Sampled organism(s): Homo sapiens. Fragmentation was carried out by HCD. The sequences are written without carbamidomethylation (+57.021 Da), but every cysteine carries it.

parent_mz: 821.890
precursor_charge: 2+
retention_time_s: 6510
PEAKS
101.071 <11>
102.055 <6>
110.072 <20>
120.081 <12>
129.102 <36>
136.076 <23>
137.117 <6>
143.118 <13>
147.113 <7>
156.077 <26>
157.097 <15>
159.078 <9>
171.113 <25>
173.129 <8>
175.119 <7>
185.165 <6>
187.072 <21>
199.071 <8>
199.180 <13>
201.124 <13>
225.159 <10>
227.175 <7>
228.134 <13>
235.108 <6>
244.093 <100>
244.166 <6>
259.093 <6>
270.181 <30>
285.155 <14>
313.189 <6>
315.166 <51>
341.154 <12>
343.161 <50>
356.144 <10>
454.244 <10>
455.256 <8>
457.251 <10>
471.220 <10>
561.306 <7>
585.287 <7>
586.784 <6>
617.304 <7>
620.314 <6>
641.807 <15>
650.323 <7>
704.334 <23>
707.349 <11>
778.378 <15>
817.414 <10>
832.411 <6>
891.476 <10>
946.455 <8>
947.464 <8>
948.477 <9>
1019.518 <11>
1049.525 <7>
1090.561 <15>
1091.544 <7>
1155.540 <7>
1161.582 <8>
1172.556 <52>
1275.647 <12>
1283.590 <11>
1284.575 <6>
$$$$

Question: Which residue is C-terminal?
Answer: Histidine, symbol H.

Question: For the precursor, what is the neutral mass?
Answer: The value is 1641.765 Da, the product of (m/z − 1.00728) and 2.

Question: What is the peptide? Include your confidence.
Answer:
  DAGVQPEEISYINAH | confident, 99%

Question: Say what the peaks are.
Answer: y1 (156.08), y3 (341.15), y4 (454.24), y5 (617.30), y6 (704.33), y7 (817.41), y8 (946.46), y10 (1172.56), y10²⁺ (586.78), b2 (187.07), b3 (244.09), b4 (343.16), b5 (471.22), y10-NH3 (1155.54), y11-NH3 (1283.59), y11-H2O²⁺ (641.81), a2 (159.08), a4 (315.17), GV-CO internal (129.10), GV internal (157.10), IS-CO internal (173.13), IS internal (201.12), VQ internal (228.13), EE internal (259.09), GVQ internal (285.16), PEE internal (356.14), imm Q (101.07), imm E (102.06), imm H (110.07), imm Y (136.08), y8 M+1 (947.46)